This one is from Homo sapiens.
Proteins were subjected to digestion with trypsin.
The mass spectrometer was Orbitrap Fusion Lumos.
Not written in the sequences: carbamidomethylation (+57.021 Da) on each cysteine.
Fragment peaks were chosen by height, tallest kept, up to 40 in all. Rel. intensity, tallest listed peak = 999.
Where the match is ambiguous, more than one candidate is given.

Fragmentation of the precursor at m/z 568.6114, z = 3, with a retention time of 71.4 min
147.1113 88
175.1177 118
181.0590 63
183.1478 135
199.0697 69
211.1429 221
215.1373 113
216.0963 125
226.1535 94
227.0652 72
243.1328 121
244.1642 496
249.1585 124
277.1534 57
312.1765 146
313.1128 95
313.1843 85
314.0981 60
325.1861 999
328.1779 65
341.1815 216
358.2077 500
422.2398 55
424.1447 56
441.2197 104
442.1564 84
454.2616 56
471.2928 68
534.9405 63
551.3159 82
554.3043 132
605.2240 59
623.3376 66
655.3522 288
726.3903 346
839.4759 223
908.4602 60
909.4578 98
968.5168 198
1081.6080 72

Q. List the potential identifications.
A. EDSQYLELATLEHR 0.99

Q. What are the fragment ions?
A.
y1	175.1177
b2-H2O	227.0652
y2	312.1765
b3-H2O	314.0981
y5^2	328.1779
y3	441.2197
b4-H2O	442.1564
y4	554.3043
b5-H2O	605.2240
y5	655.3522
y6	726.3903
y7	839.4759
y8	968.5168
y9	1081.6080

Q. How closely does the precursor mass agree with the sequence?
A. Compared with the calculated m/z (568.6127), the error amounts to -2.3 ppm.

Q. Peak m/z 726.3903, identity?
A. It is y6 at m/z 726.3903: the last 6 residues (ATLEHR), charge 1+.